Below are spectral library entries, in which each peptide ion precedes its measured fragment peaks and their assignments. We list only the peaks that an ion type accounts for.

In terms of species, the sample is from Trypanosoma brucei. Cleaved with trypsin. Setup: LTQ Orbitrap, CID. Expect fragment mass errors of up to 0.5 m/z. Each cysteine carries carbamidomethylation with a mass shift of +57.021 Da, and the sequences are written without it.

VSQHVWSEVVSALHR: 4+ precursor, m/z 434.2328
[292.32, 8.3] = y5++
[342.04, 8.1] = y6++
[425.40, 15.7] = y3
[452.22, 3.2] = b4
[499.57, 18.4] = y9++
[516.87, 18.2] = y13+++
[545.93, 100.0] = y14+++
Confidence in the match: 99%